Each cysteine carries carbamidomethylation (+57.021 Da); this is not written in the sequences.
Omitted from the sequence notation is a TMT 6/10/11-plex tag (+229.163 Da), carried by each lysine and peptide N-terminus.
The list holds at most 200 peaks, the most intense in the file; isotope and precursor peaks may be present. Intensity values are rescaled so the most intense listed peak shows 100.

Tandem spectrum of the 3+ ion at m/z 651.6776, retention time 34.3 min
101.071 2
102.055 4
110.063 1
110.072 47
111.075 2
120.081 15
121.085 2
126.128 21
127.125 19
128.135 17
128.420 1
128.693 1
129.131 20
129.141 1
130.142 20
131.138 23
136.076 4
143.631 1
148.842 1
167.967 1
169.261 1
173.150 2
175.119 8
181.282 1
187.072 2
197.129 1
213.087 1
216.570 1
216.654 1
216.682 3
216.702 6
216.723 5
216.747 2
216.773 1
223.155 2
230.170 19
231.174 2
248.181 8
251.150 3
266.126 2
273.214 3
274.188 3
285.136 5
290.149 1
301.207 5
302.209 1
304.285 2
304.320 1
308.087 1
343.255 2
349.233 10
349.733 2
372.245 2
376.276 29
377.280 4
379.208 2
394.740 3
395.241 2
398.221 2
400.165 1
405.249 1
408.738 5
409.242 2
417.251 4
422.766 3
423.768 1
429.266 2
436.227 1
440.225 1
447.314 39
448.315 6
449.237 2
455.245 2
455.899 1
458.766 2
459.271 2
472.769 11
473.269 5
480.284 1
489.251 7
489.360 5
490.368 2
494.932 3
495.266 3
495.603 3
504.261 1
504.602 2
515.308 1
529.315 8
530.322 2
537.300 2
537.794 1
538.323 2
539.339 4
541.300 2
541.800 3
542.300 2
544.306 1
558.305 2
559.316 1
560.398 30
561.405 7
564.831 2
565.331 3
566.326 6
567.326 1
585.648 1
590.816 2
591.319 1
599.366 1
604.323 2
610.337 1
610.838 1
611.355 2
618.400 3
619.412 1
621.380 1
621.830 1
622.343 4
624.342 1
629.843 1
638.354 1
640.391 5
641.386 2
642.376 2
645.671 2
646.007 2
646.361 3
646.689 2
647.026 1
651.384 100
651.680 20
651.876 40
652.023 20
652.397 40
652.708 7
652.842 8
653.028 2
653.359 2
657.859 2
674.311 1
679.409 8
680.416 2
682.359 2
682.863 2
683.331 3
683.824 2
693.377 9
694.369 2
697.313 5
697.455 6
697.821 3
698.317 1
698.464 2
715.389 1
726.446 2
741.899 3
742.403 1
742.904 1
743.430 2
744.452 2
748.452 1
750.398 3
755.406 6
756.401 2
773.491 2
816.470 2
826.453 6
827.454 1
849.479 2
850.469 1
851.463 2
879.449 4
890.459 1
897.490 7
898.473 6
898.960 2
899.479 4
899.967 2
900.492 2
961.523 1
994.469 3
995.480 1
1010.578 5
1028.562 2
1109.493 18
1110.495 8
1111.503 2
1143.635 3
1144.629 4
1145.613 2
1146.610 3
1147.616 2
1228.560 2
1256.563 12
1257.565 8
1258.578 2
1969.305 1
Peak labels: 376.276 -> y1 +K | 447.314 -> y2 +A | 560.398 -> y3 +L | 697.455 -> y4 +H | 349.233 -> y4++ | 422.766 -> y5++ +F | 480.284 -> y6++ +D | 537.794 -> y7++ +D | 301.207 -> b1 +A | 372.245 -> b2 +A | 622.343 -> b4 +SY | 693.377 -> b5 +A | 750.398 -> b6 +G | 879.449 -> b7 +E | 994.469 -> b8 +D | 1109.493 -> b9 +D | 1256.563 -> b10 +F | 697.313 -> b11++ +H | 273.214 -> a1 | 645.671 -> p-H2O+++ | 651.680 -> p+++ | 187.072 -> int(GE) | 223.155 -> int(HL-CO) | 251.150 -> int(HL) | 285.136 -> int(FH) | 398.221 -> int(FHL) | 400.165 -> int(DFH) | 102.055 -> immonium E | 110.072 -> immonium H | 120.081 -> immonium F | 136.076 -> immonium Y | 230.170 -> intact tag | 126.128 -> reporter ion | 127.125 -> reporter ion | 128.135 -> reporter ion | 129.131 -> reporter ion | 129.141 -> reporter ion | 130.142 -> reporter ion | 131.138 -> reporter ion | 111.075 -> immonium H iso1 | 121.085 -> immonium F iso1 | 231.174 -> intact tag iso1 | 302.209 -> b1 iso1 | 349.733 -> y4++ iso1 | 377.280 -> y1 iso1 | 448.315 -> y2 iso1 | 561.405 -> y3 iso1 | 646.007 -> p-H2O+++ iso1 | 698.464 -> y4 iso1 | 995.480 -> b8 iso1 | 1110.495 -> b9 iso1 | 1111.503 -> b9 iso2 | 1257.565 -> b10 iso1 | 1258.578 -> b10 iso2
Putative peptide: AASYAGEDDFHLAK
P(correct): 0.99
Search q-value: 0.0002
Observed mass: 1952.011 Da
Probable co-eluting peptide: AQHLHQLAADTYK/3 at m/z 652.04, with 429.266 -> b2 | 539.339 -> y2 | 566.326 -> b3 | 640.391 -> y3 | 679.409 -> b4 | 816.470 -> b5 | 826.453 -> y5 | 897.490 -> y6 | 1010.578 -> y7

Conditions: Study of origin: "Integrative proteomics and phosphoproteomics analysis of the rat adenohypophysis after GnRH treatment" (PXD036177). Sample: Rattus norvegicus. Sample conditions: material: adenohypophysis; multiplexed conditions: negative control and GnRH (gonadorelin) treated. The proteins underwent trypsin digestion. Instrument: Q Exactive HF, HCD.